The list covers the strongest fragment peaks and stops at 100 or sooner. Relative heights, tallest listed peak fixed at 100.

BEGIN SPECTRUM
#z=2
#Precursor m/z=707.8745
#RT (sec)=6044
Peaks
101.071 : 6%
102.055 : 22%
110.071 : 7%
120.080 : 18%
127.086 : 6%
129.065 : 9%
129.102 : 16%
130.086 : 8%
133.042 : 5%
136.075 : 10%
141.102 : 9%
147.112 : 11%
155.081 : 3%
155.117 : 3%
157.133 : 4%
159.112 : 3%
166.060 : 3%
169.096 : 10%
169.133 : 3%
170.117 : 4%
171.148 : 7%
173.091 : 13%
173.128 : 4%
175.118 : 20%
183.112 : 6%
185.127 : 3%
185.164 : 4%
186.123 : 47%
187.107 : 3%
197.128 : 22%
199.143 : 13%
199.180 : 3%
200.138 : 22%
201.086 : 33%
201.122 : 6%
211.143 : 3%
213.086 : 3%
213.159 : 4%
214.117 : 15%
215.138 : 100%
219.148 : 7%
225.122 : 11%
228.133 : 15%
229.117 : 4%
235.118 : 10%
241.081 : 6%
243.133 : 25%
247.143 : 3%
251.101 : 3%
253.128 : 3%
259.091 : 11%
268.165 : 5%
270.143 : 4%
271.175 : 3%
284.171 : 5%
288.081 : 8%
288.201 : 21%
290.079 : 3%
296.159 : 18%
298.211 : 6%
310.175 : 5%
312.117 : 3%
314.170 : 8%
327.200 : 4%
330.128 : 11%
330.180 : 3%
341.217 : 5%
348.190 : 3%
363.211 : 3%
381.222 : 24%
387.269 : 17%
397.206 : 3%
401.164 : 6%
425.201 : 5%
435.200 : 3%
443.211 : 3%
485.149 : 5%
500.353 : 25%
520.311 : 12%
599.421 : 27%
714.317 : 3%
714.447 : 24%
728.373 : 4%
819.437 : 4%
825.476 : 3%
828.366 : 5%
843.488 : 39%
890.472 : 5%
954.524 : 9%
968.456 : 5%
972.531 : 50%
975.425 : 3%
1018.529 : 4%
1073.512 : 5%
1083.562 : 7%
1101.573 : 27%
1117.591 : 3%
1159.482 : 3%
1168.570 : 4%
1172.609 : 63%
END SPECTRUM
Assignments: a1 (102.055) | internal IA-CO (157.133) | internal AE-CO (173.091) | y1 (175.118) | internal IA (185.127) | internal VL-CO (185.164) | internal AE (201.086) | internal VL (213.159) | a2 (215.138) | b2-H2O (225.122) | internal EE-H2O (241.081) | b2 (243.133) | internal EE (259.091) | y2-NH3 (271.175) | y2 (288.201) | b3-H2O (296.159) | internal AEE-H2O (312.117) | b3 (314.170) | internal AEE (330.128) | y3 (387.269) | b4-H2O (425.201) | b4 (443.211) | y4 (500.353) | y5 (599.421) | y6 (714.447) | y7-H2O (825.476) | y7 (843.488) | y8-H2O (954.524) | y8 (972.531) | y9-H2O (1083.562) | y9 (1101.573) | y10 (1172.609)
Sequences that fit:
1) EIAEEEDVLVLR (99%)
Modifications: none
Precursor mass error: -0.5 ppm
Backbone bonds with an ion: 10 of 11
Protein: Protein disulfide-isomerase (P4HB, A0A671TNP4)
Organism: Sparus aurata
Peptide ends: one end was not made by the enzyme

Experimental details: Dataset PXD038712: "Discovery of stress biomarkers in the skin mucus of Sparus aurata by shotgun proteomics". Biological source: Sparus aurata. Recorded for this sample: material: skin mucus; treatment: repeated net-handling. For digestion, trypsin was used. Instrument of acquisition: Q Exactive.